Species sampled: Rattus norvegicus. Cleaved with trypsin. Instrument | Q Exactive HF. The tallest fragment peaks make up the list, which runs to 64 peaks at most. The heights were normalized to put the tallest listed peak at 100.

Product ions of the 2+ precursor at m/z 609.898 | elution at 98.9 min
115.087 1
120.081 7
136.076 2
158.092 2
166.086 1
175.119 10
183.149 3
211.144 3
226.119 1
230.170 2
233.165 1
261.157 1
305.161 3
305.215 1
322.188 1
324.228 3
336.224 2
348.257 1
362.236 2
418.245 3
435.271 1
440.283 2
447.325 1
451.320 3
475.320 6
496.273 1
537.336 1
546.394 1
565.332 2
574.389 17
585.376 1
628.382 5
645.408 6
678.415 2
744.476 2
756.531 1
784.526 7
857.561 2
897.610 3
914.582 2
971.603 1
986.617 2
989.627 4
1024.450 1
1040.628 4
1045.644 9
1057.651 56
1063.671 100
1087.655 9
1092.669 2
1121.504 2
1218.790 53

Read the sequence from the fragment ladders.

Neutral mass 1217.781 Da (precursor m/z 609.898, 2+).

y-ion ladder, read starting at the C-terminus, from H2O plus a proton (19.018):
y1 175.119: +156.101 = R
y2 322.188: +147.069 = F
y3 435.271: +113.083 = L/I
y5 645.408: +210.137 = maybe L/I + P; order not shown
y6 744.476: +99.068 = V
y7 857.561: +113.085 = L/I
Mass difference, last y ion to MH+: 361.23 = G with the terminal +304.21

b-ion series, N-terminus onward, starting at 1.007 (a proton):
b1 362.236: +361.229 = G with the terminal +304.21
b2 475.320: +113.084 = L/I
b3 574.389: +99.069 = V
b5 784.526: +210.137 = maybe L/I + P; order not shown
b6 897.610: +113.084 = L/I
Last b ion to whole peptide (MH+, less water): 303.17 = maybe F + R; order not shown

So far the sequence reads (+304.21)-GLV[gap 210.137]LFR, with masses in place of the unread parts. Any L could be I.

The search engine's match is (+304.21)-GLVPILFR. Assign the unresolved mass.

- PI: calculated 210.137, observed 210.137
Whole peptide: calculated 1217.782 Da, measured 1217.781.

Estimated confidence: 99%
Ions assigned:
imm(F): 120.081
y1-NH3: 158.092
y1: 175.119
y2-NH3: 305.161
whole tag: 305.215
y2: 322.188
int. PIL: 324.228
b1: 362.236
y3-NH3: 418.245
y3: 435.271
a2: 447.325
b2: 475.320
a3: 546.394
b3: 574.389
y5-NH3: 628.382
y5: 645.408
y6: 744.476
a5: 756.531
b5: 784.526
y7: 857.561
b6: 897.610
parent: 1218.790